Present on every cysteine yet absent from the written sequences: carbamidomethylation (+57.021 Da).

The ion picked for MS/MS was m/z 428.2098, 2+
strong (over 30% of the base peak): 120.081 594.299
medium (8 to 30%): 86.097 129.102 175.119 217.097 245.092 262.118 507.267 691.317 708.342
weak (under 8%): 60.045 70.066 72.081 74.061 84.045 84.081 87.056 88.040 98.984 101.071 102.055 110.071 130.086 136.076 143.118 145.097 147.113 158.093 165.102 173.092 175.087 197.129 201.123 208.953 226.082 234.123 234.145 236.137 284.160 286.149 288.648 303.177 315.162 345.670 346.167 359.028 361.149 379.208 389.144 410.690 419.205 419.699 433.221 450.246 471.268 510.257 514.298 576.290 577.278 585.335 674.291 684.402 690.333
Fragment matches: immonium S (60.045), immonium Q-NH3 (84.045), immonium N (87.056), immonium Q (101.071), immonium F (120.081), y1-NH3 (158.093), y1 (175.119), a2 (234.123), b2-NH3 (245.092), b2 (262.118), y2-NH3 (286.149), y5-H2O++ (288.648), y2 (303.177), y6-H2O++ (345.670), b4-NH3 (389.144), parent-H2O++ (419.205), parent-NH3++ (419.699), y3-NH3 (433.221), y3 (450.246), y4 (507.267), y5-H2O (576.290), y5-NH3 (577.278), y5 (594.299), y6-H2O (690.333), y6-NH3 (691.317), y6 (708.342)
Rank 1: FNSGFQR (firm, 99%)
Theoretical neutral mass: 854.4035 Da | Precursor mass error: +1.8 ppm | Backbone bonds with an ion: 6 of 6 | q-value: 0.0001 | Taxon: Nezara viridula | Precursor neutral mass: 854.405 Da | Order not shown by the fragments: none

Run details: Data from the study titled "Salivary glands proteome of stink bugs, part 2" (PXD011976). Source species: Nezara viridula. The sample: material: salivary glands; sex and stage: mature female; extract: soluble protein extract, trypsin digest. Cleavage enzyme: trypsin. Data acquired on Q Exactive Plus.